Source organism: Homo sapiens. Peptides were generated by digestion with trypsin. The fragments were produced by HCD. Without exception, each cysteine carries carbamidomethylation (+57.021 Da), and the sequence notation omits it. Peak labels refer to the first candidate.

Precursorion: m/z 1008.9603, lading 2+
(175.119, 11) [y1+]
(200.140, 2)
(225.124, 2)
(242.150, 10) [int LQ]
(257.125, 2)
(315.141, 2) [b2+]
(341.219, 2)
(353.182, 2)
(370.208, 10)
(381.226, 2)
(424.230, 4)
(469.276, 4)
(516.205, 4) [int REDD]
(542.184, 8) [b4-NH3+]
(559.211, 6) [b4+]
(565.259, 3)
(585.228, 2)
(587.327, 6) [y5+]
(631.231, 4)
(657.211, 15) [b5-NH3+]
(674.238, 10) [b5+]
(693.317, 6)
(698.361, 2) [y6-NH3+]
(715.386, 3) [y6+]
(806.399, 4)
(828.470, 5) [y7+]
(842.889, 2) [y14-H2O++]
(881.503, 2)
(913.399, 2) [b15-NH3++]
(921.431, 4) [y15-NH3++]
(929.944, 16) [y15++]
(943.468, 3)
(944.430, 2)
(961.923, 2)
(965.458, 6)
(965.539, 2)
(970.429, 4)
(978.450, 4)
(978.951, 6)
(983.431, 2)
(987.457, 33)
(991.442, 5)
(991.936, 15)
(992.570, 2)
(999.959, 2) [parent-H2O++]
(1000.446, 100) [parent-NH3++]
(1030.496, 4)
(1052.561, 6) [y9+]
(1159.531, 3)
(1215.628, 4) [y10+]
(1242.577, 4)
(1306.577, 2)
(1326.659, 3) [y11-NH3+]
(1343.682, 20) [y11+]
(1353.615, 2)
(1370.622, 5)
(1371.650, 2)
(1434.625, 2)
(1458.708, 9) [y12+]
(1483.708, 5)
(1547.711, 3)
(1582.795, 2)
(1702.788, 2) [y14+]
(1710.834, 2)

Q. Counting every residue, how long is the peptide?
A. The peptide has 16 residues.

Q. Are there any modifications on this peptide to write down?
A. Yes, this peptide has carbamylation on the N-terminus.

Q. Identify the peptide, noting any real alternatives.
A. (carb)-DREDDQYSHLQGNQLR 99%

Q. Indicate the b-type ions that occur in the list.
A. b2, b4 and b5.

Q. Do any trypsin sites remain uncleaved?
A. The enzyme failed to cut after R2, giving a count of 1.